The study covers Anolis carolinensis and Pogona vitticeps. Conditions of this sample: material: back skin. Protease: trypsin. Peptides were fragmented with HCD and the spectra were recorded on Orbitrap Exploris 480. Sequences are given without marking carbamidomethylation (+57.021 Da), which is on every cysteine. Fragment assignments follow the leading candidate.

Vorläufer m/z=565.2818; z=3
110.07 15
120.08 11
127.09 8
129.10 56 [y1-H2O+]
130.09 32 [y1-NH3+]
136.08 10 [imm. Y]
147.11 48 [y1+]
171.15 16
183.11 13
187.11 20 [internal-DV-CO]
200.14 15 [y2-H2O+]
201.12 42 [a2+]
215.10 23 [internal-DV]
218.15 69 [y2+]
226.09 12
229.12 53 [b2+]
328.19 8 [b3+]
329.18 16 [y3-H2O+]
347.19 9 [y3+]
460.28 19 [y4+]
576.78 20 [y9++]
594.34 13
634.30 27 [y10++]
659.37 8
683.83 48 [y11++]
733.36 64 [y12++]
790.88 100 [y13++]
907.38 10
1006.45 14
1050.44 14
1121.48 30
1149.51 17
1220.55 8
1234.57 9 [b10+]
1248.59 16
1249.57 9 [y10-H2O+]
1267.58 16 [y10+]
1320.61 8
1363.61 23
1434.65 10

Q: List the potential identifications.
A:
- IDVVDEERYDIEAK, probability 99%

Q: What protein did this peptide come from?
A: Troponin I, slow skeletal muscle (TNNI1, A0ABM5G6G3, Pogona vitticeps), residues 52 to 65.

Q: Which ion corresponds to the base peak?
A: Peak at m/z 790.88, assigned y13++: the last 13 residues (DVVDEERYDIEAK), charge 2+.

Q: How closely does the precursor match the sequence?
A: The theoretical m/z is 565.2808, which gives an error of +1.7 ppm.

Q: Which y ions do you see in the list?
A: y1, y2, y3, y4, y9, y10, y11, y12 and y13.